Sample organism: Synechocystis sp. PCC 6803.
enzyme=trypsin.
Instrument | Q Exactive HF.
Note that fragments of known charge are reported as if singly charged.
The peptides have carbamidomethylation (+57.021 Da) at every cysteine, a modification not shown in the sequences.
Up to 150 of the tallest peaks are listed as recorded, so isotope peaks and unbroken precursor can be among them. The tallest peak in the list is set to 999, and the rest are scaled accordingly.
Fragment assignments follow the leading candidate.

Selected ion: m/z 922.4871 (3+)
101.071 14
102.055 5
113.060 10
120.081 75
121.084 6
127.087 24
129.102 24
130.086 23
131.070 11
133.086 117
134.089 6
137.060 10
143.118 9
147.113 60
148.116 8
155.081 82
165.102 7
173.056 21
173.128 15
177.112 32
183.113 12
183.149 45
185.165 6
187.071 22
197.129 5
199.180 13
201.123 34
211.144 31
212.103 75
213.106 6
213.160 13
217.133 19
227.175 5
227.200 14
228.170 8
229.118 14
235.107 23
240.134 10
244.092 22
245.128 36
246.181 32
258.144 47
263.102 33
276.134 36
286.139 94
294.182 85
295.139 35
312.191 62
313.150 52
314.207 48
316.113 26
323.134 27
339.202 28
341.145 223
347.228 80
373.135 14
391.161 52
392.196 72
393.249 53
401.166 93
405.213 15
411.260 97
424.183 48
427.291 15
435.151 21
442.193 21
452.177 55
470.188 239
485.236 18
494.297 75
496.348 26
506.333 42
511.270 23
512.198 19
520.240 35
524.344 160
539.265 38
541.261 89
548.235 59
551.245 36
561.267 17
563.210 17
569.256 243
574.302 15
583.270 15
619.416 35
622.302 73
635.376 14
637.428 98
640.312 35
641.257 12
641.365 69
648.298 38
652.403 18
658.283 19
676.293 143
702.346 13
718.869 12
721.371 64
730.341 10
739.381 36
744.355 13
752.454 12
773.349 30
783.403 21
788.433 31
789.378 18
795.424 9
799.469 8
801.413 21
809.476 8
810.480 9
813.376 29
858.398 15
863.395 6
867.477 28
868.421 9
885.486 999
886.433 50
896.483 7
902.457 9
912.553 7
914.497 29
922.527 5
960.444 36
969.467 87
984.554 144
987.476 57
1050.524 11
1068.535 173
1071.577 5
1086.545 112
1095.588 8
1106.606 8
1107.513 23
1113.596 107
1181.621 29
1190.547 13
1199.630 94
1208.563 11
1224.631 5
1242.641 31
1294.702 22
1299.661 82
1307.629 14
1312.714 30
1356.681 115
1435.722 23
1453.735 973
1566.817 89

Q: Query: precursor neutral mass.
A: 2764.439 Da, i.e. (m/z − 1.00728) × 3.

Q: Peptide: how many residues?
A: 25 amino acid residues.

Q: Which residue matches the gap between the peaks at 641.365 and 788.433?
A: The separation is 147.068, consistent with phenylalanine (F) at residue mass 147.068.

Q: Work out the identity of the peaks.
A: immonium Q at 101.07; immonium E at 102.06; immonium F at 120.08; immonium F 13C at 121.08; PG-CO internal at 127.09; y(1)-H2O at 129.10; y(1)-NH3 at 130.09; y(1) at 147.11; y(1) 13C at 148.12; PG internal at 155.08; b(2) at 173.06; TV-CO internal at 173.13; TV-H2O internal at 183.11; PI-CO internal at 183.15; VL-CO internal at 185.17; GE internal at 187.07; VP internal at 197.13; LL-CO internal at 199.18; TV internal at 201.12; PI internal at 211.14; PGG internal at 212.10; PGG internal 13C at 213.11; VL internal at 213.16; PF-CO internal at 217.13; LL internal at 227.18; y(2)-H2O at 228.17; ID internal at 229.12; DF-CO internal at 235.11; GGE internal at 244.09; PF internal at 245.13; y(2) at 246.18; a(3) at 258.14; DF internal at 263.10; FQ internal at 276.13; b(3) at 286.14; PIT-H2O internal at 294.18; PIT internal at 312.19; ITV internal at 314.21; GEE internal at 316.11; QPI internal at 339.20; PGGE internal at 341.15; y(3) at 347.23; GGEE internal at 373.14; DFQ internal at 391.16; PFF internal at 392.20; b(4) at 401.17; PITV internal at 411.26; ITVL internal at 427.29; PGGEE internal at 470.19; y(4) at 494.30; a(5) at 520.24; PITVL internal at 524.34; PFFF internal at 539.27; b(5) at 548.24; PGGEEV internal at 569.26; PITVLL internal at 637.43; PFFFT internal at 640.31; y(5) at 641.37; a(6) at 648.30; b(6)-H2O at 658.28; b(6) at 676.29; PFFFTV internal at 739.38; b(7) at 773.35; y(6) at 788.43; y(7)-H2O at 867.48; b(8)-H2O at 868.42; y(7) at 885.49; b(8) at 886.43; b(9)-H2O at 969.47; y(8) at 984.55; b(9) at 987.48; b(10)-H2O at 1068.54; b(10) at 1086.55; y(9)-H2O at 1095.59; y(9) at 1113.60; b(11)-H2O at 1181.62; b(11) at 1199.63; y(10)-H2O at 1224.63; y(10) at 1242.64; b(12)-H2O at 1294.70; y(11) at 1299.66; b(12) at 1312.71; y(12) at 1356.68; y(13)-H2O at 1435.72; y(13) at 1453.74; y(14) at 1566.82

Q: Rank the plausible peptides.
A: DGIDFQPITVLLPGGEEVPFFFTVK
How sure: 99%
Competing matches: n/a

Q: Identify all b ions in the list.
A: b2, b3, b4, b5, b6, b7, b8, b9, b10, b11 and b12.

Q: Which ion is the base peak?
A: The peak at m/z 885.486 is assigned to y(7), which represents the last 7 residues (PFFFTVK), charge 1+.

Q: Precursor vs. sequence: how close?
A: By calculation the m/z is 922.4861, which means an error of +1.1 ppm.

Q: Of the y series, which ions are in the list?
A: y1, y2, y3, y4, y5, y6, y7, y8, y9, y10, y11, y12, y13 and y14.